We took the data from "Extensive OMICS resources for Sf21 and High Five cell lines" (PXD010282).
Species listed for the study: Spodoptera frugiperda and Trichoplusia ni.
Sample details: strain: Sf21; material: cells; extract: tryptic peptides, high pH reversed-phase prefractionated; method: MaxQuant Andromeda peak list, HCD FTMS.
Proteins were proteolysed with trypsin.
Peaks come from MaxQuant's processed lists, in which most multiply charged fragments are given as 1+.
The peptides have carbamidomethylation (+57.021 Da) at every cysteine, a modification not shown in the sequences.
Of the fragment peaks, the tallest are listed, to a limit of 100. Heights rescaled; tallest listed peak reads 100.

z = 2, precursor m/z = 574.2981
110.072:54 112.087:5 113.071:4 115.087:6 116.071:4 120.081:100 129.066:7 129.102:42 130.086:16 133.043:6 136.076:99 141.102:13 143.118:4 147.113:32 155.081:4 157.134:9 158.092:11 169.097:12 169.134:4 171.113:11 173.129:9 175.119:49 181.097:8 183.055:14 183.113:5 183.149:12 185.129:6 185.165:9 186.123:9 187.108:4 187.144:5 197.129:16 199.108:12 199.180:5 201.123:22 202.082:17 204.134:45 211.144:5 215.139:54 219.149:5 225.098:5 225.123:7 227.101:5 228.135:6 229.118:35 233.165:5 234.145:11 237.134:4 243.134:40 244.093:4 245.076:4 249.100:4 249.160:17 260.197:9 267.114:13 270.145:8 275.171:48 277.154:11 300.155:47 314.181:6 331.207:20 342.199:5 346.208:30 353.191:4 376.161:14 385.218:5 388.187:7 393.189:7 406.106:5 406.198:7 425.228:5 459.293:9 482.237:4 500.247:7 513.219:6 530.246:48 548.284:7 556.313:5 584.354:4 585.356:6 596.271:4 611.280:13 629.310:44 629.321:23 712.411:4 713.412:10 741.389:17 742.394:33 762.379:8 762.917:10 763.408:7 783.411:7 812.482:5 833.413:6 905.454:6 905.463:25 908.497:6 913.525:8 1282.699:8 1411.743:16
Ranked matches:
1) ELYLVHW(+31.99)R, good
Mods: dioxidation on W7
Formula: C54H78N14O14
Mass error: -0.5 ppm
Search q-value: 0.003
Order not shown by the fragments: E1-L2
Assigned peaks: 110.072 is imm. H, 112.087 is imm. R-NH3, 136.076 is imm. Y, 158.092 is y(1)-NH3, 175.119 is y(1), 215.139 is a(2), 225.123 is b(2)-H2O, 243.134 is b(2), 376.161 is y(2)-NH3, 388.187 is b(3)-H2O, 393.189 is y(2), 406.198 is b(3), 513.219 is y(3)-NH3, 530.246 is y(3), 629.310 is y(4), 742.394 is y(5), 905.463 is y(6)